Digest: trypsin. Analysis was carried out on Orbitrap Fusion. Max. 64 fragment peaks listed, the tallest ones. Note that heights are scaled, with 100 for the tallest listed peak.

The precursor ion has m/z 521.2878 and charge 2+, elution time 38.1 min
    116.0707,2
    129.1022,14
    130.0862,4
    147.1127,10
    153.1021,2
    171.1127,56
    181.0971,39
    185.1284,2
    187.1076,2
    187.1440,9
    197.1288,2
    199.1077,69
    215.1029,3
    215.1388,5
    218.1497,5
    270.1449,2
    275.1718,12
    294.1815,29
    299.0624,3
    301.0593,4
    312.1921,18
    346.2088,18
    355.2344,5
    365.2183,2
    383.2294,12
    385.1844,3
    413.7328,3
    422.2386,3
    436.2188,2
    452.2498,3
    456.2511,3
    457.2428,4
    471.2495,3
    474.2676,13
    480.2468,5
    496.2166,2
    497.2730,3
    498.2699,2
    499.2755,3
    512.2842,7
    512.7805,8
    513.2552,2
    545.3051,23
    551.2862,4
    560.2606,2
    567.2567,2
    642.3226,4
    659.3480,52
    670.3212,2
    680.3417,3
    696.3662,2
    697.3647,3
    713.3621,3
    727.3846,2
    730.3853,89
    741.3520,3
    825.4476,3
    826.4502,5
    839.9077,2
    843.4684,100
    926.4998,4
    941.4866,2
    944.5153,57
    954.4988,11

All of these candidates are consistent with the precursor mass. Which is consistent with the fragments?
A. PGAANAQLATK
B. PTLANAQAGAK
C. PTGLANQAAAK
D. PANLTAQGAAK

Option B: PTLANAQAGAK. Count of matched b and y ions: 2 for A, 16 for B, 6 for C and 8 for D.

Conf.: near certain
Fragment ions:
129.1022  y_1-H2O
130.0862  y_1-NH3
147.1127  y_1
171.1127  a_2
181.0971  b_2-H2O
185.1284  internal-LA
187.1440  internal-TL-CO
197.1288  internal-TL-H2O
199.1077  b_2
215.1388  internal-TL
218.1497  y_2
275.1718  y_3
294.1815  b_3-H2O
312.1921  b_3
346.2088  y_4
355.2344  a_4
365.2183  b_4-H2O
383.2294  b_4
385.1844  internal-ANAQ
422.2386  y_9++
457.2428  y_5-NH3
474.2676  y_5
480.2468  b_5-NH3
497.2730  b_5
512.2842  parent-H2O++
512.7805  parent-NH3++
545.3051  y_6
551.2862  b_6-NH3
642.3226  y_7-NH3
659.3480  y_7
696.3662  b_7
713.3621  y_8-NH3
730.3853  y_8
826.4502  y_9-NH3
843.4684  y_9
926.4998  y_10-H2O
944.5153  y_10